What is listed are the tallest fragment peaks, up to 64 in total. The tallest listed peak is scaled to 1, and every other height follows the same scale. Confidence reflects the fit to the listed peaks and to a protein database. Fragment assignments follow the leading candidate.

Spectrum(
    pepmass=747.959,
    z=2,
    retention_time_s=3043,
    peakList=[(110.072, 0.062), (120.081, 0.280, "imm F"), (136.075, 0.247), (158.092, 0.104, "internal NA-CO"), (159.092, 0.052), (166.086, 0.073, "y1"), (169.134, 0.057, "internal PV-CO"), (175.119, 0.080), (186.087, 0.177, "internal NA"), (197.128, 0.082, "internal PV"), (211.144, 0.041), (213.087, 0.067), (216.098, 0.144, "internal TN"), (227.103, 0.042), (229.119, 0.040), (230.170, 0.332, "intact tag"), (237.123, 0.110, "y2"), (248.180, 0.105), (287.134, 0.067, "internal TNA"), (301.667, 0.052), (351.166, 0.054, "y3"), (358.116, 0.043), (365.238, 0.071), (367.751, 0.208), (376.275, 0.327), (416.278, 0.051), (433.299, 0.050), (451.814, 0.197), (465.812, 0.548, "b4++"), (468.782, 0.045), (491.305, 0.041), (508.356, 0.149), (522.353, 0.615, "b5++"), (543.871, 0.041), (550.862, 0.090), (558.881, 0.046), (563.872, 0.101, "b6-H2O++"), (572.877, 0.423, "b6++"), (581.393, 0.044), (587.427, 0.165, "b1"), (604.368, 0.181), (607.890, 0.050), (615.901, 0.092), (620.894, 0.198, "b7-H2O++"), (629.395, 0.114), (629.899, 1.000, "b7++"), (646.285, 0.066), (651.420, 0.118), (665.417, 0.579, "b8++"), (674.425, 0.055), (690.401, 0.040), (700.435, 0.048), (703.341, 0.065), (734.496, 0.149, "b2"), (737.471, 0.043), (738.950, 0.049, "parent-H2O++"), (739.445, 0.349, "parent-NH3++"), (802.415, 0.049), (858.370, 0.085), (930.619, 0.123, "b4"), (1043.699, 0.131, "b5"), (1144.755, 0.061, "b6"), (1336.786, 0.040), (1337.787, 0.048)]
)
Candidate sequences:
1. (+229.16)-K(+229.16)FPVLTNAF	99%
PTMs: a TMT 6/10/11-plex tag on the N-terminus and a TMT 6/10/11-plex tag on K1; Elemental formula: C67[13C]8H117N13[15N]2O16; Calculated mass: 1493.9012 Da; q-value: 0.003; Cleavage: one end was not made by the enzyme; Order taken from the database: P3-V4

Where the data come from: The sample comes from Oceanidesulfovibrio marinus. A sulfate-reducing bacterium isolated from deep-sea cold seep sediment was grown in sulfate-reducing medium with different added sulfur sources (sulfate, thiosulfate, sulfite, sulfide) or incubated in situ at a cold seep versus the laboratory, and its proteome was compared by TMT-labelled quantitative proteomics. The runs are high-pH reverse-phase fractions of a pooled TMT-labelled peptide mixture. Conditions of this sample: run type: fraction series; strain: CS1; material: cells. Cleaved with trypsin. Mass spectrometer: Q Exactive Plus. Fragmentation method: HCD.